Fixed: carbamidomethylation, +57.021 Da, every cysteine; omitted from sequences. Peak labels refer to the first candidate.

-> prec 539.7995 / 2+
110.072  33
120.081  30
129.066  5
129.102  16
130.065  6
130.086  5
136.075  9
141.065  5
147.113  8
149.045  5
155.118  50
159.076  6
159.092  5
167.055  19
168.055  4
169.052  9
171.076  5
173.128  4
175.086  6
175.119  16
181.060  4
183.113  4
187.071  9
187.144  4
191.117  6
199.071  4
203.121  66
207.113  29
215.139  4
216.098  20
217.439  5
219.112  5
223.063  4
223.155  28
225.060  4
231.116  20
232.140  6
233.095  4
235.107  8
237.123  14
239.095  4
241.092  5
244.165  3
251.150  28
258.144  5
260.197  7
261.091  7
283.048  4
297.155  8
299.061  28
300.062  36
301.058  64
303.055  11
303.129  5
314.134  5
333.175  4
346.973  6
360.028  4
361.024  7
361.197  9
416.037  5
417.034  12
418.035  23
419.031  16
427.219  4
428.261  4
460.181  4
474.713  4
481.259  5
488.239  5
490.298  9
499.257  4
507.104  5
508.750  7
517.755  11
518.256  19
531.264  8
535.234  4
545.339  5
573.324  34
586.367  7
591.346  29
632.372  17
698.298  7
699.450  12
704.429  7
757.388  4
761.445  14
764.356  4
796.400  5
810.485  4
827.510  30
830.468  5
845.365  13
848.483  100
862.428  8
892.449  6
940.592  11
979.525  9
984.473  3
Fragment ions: {"848.483": "y8", "203.121": "a2", "591.346": "y5", "231.116": "b2", "175.119": "y1", "761.445": "y7", "979.525": "y9", "490.298": "y4", "704.429": "y6", "481.259": "y9-H2O++", "258.144": "int. SGI", "830.468": "y8-H2O"}
First choice: VMSGITTTLR
Match probability: 99%
Also possible: n/a
Mods: none
Elemental formula: C45H83N13O15S
Precursor mass error: -0.7 ppm
Backbone bonds with an ion: 7 of 9
Organism: Phaffia rhodozyma
Precursor neutral mass: 1077.584 Da

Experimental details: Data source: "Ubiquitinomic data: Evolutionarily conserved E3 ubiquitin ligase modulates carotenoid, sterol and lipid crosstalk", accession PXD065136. This sample is of Phaffia rhodozyma origin. The sample: strain: CBS 6938; material: cells; time: 12 h culture; extract: K-ε-GG ubiquitin remnant peptide enrichment. Protease for the digest: trypsin. MS instrument: Q Exactive HF-X | fragmentation: HCD.